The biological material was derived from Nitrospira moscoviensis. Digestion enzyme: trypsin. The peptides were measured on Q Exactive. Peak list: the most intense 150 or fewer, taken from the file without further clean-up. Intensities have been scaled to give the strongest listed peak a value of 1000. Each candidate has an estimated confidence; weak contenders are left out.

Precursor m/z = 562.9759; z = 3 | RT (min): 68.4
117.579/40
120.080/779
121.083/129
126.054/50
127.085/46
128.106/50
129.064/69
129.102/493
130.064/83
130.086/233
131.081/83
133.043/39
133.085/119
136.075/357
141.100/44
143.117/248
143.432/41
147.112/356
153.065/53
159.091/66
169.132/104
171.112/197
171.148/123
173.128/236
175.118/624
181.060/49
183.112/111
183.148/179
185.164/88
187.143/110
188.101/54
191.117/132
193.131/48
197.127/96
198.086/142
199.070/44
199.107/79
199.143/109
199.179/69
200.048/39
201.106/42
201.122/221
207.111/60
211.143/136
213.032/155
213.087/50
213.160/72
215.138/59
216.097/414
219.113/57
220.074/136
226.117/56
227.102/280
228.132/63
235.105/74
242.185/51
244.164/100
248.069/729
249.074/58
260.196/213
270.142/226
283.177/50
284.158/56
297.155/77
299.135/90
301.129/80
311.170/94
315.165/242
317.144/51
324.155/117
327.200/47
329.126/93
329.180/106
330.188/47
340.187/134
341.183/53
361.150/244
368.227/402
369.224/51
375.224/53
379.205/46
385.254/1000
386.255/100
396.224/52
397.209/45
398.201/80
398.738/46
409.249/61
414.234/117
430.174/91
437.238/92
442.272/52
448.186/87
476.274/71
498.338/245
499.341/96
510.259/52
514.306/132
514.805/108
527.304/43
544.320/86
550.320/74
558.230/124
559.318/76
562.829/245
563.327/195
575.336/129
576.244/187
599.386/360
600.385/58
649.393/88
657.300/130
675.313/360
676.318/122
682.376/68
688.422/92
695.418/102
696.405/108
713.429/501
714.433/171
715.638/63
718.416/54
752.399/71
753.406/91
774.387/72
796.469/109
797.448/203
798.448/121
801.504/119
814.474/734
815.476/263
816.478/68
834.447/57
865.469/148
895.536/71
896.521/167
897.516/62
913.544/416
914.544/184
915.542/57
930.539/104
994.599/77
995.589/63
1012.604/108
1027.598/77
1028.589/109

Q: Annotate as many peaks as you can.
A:
ion	m/z
y1	175.118
y3	385.254
y3^2+	193.131
y4	498.338
y5	599.386
y6	713.429
y7	814.474
y8	913.544
y9	1012.604
b2	248.069
b3	361.150
b4	448.186
b5	576.244
b6	675.313
b7	774.387
y3-NH3	368.227
y6-H2O	695.418
y6-NH3	696.405
y7-H2O	796.469
y7-NH3	797.448
y7-H2O^2+	398.738
y8-H2O	895.536
y8-NH3	896.521
y9-H2O	994.599
y9-NH3	995.589
b4-H2O	430.174
b5-H2O	558.230
b6-H2O	657.300
a2	220.074
internal VV-CO	171.148
internal IS-CO	173.128
internal IS-H2O	183.112
internal IP-CO	183.148
internal TI-CO	187.143
internal SQ-CO	188.101
internal TI-H2O	197.127
internal SQ-H2O	198.086
internal VV	199.143
internal IS	201.122
internal IP	211.143
internal TI	215.138
internal SQ	216.097
internal QV	228.132
internal SQV-H2O	297.155
internal TNT-H2O	299.135
internal ISQ-H2O	311.170
internal SQV	315.165
internal TNT	317.144
internal QVV	327.200
internal ISQ	329.180
internal SQVV	414.234
C(cam) immonium	133.043
b2 isotope	249.074
y3 isotope	386.255
y4 isotope	499.341
y5 isotope	600.385
b6 isotope	676.318
y6 isotope	714.433
y7-NH3 isotope	798.448
y7 isotope	815.476
y7 2nd isotope	816.478
y8-NH3 isotope	897.516
y8 isotope	914.544
y8 2nd isotope	915.542

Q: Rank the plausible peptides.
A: SC[Carbamidomethyl]ISQVVVTNTIPLR
Confidence: 99%

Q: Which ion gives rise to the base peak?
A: The signal at m/z 385.254 is annotated y3: the last 3 residues (PLR), charge 1+.

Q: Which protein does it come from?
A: Ribose-phosphate pyrophosphokinase (prsA, A0A0K2G8Y7), residues 263 to 277.